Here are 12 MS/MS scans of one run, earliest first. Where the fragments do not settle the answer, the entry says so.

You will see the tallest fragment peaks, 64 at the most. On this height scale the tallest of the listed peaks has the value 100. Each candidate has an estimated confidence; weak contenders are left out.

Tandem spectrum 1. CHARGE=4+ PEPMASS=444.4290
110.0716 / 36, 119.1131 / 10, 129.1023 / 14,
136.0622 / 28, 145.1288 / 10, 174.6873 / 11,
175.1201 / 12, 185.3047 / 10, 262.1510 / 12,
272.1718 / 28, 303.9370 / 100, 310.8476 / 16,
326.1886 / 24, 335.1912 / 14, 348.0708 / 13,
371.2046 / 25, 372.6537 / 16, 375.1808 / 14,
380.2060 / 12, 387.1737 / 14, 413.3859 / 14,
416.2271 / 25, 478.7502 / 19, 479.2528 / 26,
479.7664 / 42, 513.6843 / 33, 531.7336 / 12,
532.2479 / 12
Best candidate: no reliable match

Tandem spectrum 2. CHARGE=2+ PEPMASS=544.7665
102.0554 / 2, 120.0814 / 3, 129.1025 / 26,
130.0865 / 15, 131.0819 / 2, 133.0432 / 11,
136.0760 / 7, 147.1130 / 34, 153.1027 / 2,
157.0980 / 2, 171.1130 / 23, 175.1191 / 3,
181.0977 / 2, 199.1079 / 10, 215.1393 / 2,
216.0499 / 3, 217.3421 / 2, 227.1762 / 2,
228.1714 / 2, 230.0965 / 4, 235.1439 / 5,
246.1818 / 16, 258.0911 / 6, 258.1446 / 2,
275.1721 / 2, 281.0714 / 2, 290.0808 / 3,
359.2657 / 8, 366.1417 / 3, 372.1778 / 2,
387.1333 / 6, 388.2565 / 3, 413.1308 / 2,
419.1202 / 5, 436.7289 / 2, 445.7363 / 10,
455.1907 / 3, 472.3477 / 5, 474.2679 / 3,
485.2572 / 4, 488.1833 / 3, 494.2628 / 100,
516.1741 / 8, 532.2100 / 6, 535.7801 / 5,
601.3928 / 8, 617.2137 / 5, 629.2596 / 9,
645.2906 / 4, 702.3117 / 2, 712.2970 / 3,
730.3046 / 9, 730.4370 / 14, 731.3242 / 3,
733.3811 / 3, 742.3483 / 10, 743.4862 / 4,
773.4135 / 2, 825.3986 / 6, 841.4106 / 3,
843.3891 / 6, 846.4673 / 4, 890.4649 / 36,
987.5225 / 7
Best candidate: no peptide assigned
Part of the spectrum fits: TPC[Carbamidomethyl]EEILVK (2+), giving y(1) 147.1130, b(2) 199.1079, y(2) 246.1818, y(3) 359.2657, y(4) 472.3477, b(4) 488.1833, y(5) 601.3928, b(6) 730.3046, y(6) 730.4370, b(7) 843.3891, y(7) 890.4649, y(8) 987.5225

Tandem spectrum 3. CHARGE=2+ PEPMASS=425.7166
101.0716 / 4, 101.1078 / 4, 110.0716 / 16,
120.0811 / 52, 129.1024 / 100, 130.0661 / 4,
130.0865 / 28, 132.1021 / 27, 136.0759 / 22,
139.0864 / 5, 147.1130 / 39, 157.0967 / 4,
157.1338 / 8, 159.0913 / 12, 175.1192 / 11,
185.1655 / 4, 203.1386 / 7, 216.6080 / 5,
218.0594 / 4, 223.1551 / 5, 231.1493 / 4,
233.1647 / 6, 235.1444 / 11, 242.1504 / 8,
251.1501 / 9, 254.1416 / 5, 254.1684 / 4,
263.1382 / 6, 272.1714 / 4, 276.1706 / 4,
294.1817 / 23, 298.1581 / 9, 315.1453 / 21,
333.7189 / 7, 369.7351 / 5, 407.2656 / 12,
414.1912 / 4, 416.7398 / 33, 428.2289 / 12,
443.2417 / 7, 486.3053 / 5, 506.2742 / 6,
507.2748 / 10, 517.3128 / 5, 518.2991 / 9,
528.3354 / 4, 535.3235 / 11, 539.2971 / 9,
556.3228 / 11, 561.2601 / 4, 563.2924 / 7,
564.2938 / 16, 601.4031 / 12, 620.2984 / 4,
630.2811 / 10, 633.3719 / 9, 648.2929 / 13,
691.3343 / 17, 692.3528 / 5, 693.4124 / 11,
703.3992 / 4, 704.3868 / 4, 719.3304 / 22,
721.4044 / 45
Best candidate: GC[Carbamidomethyl]FTLPR
Confidence: doubtful, 30%
Close rivals: none
Assigned peaks:
m/z 120.0811: Imm-F
m/z 175.1192: y(1)
m/z 218.0594: b(2)
m/z 235.1444: y(4)-NH3(2+)
m/z 272.1714: y(2)
m/z 486.3053: y(4)
m/z 633.3719: y(5)

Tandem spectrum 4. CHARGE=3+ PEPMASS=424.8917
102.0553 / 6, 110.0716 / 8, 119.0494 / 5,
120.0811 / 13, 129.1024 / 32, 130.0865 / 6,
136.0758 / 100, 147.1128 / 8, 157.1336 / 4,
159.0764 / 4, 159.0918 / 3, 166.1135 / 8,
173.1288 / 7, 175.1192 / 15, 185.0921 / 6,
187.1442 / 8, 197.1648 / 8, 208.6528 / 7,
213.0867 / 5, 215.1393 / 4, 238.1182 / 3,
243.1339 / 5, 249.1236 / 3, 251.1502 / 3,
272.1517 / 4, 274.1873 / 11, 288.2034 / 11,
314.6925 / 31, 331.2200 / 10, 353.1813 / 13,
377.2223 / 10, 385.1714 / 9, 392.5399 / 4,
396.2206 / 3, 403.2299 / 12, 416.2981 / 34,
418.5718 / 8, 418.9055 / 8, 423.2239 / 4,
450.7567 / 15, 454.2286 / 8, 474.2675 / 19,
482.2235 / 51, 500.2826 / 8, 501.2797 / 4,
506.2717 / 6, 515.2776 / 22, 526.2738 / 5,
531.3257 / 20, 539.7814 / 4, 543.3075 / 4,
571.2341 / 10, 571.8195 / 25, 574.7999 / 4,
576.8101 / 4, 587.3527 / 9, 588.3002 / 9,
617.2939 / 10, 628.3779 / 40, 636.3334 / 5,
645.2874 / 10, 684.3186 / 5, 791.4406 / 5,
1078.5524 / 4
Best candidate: unidentified

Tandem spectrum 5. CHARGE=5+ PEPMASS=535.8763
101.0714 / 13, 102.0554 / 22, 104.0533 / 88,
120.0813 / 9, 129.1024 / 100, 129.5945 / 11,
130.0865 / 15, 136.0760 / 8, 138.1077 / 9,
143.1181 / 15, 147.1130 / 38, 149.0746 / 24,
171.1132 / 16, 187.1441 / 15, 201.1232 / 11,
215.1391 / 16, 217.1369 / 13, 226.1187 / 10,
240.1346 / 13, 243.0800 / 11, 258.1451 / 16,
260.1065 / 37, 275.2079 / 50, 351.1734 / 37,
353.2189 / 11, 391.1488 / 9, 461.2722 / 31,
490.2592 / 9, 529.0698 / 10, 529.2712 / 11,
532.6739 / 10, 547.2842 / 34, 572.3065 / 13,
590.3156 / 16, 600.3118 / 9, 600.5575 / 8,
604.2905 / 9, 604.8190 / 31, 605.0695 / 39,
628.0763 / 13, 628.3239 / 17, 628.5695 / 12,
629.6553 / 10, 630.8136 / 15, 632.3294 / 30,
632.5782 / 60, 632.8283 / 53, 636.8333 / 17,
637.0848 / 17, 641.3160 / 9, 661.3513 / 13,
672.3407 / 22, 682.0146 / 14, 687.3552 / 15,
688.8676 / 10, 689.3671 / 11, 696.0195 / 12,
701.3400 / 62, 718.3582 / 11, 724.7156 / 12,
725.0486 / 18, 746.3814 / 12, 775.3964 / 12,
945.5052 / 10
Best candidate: no confident match

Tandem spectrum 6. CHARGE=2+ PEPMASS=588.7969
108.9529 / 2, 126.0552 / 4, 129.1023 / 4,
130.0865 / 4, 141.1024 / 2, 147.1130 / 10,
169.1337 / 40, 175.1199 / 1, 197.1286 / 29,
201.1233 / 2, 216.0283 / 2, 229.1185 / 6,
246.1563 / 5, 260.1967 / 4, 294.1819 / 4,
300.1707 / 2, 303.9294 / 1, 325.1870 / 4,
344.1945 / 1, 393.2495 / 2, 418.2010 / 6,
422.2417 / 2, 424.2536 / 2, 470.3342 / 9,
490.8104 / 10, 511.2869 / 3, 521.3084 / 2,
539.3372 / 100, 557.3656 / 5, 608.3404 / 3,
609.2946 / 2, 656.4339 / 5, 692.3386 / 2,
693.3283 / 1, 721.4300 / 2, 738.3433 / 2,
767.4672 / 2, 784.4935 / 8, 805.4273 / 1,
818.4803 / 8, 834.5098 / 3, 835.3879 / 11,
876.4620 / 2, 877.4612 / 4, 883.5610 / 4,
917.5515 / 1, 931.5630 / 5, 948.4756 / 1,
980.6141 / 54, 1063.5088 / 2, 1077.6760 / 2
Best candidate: LDISGTKDGDR
Confidence: tentative, 50%
Close rivals: LEEDMEVAIK (doubtful, 5%)
The evidence is split between these peptides.
Assigned peaks (best match):
m/z 175.1199: y(1)
m/z 201.1233: a(2)
m/z 229.1185: b(2)
m/z 418.2010: y(8)(2+)
m/z 835.3879: y(8)
m/z 948.4756: y(9)
m/z 1063.5088: y(10)
Likely interfering peptide: VPPVQVSPLIK (2+), giving y(1) 147.1130, b(2) 197.1286, y(2) 260.1967, b(3) 294.1819, b(4) 393.2495, y(4) 470.3342, b(5) 521.3084, y(5) 557.3656, y(6) 656.4339, y(7) 784.4935, y(8) 883.5610, b(9) 917.5515, y(9) 980.6141, y(10) 1077.6760

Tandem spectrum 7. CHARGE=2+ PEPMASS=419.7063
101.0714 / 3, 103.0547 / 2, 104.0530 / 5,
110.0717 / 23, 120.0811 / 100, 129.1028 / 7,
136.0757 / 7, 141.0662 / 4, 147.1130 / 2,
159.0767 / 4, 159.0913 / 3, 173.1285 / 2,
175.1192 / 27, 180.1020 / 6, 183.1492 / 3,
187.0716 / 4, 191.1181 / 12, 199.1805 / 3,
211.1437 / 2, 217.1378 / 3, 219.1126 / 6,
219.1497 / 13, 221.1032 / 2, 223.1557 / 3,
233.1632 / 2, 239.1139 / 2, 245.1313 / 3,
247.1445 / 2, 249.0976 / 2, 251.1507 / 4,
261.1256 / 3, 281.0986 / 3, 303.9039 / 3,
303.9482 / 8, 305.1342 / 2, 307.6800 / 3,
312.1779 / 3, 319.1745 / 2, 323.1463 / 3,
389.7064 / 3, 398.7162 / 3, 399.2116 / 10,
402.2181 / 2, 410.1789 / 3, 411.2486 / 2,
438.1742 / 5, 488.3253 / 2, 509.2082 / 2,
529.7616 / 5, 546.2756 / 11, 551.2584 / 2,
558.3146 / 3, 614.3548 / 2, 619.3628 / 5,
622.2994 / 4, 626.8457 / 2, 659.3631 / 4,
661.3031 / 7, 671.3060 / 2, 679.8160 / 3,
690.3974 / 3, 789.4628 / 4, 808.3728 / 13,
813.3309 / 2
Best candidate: no peptide assigned

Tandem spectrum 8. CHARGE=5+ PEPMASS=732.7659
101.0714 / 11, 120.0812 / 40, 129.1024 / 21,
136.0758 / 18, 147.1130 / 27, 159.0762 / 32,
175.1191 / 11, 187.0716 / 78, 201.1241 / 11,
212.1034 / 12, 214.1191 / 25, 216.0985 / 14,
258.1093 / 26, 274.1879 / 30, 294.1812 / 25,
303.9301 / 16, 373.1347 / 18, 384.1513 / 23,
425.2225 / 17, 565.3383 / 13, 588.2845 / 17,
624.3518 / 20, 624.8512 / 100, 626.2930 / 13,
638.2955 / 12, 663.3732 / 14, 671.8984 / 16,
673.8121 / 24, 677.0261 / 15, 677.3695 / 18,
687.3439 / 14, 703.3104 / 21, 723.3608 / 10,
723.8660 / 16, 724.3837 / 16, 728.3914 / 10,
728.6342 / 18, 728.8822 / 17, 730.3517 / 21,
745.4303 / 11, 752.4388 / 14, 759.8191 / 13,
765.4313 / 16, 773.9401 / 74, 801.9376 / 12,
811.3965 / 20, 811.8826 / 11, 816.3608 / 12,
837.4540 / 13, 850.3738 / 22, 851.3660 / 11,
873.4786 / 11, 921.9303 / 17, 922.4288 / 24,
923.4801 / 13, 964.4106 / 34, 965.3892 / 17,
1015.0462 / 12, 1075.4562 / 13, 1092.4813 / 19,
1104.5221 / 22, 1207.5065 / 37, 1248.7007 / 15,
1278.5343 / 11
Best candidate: unidentified

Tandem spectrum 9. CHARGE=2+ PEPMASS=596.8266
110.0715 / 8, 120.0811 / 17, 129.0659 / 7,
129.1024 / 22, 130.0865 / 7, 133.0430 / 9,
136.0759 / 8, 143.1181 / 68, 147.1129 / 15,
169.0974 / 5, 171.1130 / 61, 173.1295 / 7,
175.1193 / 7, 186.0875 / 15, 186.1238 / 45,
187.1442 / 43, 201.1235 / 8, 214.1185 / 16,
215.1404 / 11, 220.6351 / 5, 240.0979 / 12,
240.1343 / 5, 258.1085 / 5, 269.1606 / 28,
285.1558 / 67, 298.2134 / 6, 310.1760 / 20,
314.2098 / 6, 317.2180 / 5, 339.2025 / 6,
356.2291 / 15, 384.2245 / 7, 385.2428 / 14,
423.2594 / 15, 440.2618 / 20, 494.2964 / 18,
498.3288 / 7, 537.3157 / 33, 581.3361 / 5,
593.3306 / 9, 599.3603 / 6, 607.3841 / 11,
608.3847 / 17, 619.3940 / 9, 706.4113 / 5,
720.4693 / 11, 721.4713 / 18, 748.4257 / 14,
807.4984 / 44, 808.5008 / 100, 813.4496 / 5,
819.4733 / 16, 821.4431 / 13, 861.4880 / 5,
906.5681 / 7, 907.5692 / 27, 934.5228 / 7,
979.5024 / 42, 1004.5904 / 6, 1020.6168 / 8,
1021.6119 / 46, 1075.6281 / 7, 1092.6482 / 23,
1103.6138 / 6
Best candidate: no peptide assigned
Part of the spectrum fits: VANVSLLALYK (2+), giving y(1) 147.1129, b(2) 171.1130, b(3) 285.1558, y(2) 310.1760, b(4) 384.2245, y(3) 423.2594, y(4) 494.2964, y(5) 607.3841, y(6) 720.4693, y(7) 807.4984, y(8) 906.5681

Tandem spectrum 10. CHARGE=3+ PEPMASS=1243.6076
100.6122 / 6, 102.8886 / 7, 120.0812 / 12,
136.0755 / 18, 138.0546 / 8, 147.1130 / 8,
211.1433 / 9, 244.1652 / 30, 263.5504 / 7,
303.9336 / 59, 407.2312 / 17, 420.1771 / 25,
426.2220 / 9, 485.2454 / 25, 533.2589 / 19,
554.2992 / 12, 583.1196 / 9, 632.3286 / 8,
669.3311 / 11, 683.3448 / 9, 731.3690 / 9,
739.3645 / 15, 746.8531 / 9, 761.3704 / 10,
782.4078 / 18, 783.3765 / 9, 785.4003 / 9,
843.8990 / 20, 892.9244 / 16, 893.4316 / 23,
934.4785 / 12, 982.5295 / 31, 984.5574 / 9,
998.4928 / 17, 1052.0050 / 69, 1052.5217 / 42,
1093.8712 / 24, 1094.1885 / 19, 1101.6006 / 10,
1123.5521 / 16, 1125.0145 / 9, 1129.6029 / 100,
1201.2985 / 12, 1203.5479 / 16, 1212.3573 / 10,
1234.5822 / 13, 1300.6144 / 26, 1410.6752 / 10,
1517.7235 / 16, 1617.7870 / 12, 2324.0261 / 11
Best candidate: none found

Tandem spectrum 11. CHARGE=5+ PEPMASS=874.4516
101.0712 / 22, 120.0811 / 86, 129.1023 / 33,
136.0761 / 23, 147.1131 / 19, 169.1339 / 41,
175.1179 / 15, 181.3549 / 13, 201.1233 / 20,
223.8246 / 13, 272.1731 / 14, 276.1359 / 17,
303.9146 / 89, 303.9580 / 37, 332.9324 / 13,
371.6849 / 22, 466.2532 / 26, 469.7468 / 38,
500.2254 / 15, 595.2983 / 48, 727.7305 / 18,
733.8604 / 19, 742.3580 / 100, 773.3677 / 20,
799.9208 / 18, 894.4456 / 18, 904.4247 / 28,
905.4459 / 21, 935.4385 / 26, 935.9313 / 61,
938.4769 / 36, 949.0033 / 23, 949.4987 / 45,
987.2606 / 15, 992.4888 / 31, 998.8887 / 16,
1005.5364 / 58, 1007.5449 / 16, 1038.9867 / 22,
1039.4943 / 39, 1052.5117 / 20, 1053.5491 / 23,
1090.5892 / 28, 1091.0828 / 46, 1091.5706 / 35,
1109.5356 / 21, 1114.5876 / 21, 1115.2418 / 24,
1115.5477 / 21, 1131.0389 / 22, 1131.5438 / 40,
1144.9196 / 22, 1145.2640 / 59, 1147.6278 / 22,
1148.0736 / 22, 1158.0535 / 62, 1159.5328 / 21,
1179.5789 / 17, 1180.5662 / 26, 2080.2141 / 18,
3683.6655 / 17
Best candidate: unknown

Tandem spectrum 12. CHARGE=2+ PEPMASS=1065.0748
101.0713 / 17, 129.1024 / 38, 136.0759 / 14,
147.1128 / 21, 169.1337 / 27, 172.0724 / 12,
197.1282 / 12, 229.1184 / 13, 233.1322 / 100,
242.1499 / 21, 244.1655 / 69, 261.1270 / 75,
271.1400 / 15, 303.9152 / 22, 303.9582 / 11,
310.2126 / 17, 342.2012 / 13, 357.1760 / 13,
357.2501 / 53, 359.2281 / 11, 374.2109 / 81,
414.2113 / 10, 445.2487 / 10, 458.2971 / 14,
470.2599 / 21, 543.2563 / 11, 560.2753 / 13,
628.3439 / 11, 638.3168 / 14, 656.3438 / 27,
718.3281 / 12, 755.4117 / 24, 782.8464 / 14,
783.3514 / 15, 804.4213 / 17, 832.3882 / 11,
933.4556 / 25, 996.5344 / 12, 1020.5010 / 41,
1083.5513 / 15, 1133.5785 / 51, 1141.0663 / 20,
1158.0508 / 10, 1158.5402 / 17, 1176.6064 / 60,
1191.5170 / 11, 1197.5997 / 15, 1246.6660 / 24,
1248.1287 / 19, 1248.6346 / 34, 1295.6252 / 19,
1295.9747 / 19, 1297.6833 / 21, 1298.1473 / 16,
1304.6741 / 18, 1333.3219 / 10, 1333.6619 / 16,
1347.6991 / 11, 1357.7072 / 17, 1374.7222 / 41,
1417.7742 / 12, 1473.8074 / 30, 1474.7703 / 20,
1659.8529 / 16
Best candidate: EVIQGEVKC[Carbamidomethyl]LKLELDAER
Confidence: tentative, 40%
Close rivals: none
Assigned peaks:
m/z 101.0713: Imm-Q
m/z 229.1184: b(2)
m/z 342.2012: b(3)
m/z 470.2599: b(4)
m/z 638.3168: b(6)-H2O
m/z 755.4117: b(13)-NH3(2+)
m/z 1357.7072: y(11)-NH3
m/z 1374.7222: y(11)
m/z 1473.8074: y(12)
m/z 1659.8529: y(14)

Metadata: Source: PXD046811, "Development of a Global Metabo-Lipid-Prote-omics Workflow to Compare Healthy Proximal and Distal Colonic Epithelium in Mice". This one is from Mus musculus. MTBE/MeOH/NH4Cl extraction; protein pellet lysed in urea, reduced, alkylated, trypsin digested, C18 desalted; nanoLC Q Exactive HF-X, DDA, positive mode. The sample: genotype: wild type; health: healthy. The protease used was trypsin. Tandem mass spectra were obtained on Q Exactive HF-X by means of HCD fragmentation.